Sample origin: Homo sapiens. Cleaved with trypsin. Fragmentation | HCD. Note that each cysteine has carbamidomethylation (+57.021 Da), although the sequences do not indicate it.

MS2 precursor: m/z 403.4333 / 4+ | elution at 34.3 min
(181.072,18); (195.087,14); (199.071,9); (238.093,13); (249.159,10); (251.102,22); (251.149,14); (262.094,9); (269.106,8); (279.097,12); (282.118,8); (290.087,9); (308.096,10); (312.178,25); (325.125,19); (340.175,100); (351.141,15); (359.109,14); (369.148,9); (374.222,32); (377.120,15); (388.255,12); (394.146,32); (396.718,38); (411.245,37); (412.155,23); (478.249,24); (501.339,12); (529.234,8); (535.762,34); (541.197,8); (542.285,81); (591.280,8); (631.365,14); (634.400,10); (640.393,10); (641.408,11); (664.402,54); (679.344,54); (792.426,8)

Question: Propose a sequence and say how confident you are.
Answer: [+43.0058]-HGSSEDYLHMVHR
Confidence: very strong
Close rivals: n/a

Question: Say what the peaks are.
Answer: 181.072 (b1) | 238.093 (b2) | 251.102 (DY-CO internal) | 251.149 (LH internal) | 269.106 (HM internal) | 279.097 (DY internal) | 312.178 (y2) | 325.125 (b3) | 340.175 (y5++) | 394.146 (b4-H2O) | 396.718 (y6++) | 411.245 (y3) | 412.155 (b4) | 478.249 (y7++) | 535.762 (y8++) | 541.197 (b5) | 542.285 (y4) | 591.280 (y9-H2O++) | 679.344 (y5) | 792.426 (y6)

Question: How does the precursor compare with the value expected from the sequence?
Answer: A theoretical m/z of 403.4337 puts the error at -0.9 ppm.

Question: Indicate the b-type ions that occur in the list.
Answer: b1, b2, b3, b4 and b5.

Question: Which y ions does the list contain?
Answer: y2, y3, y4, y5, y6, y7 and y8.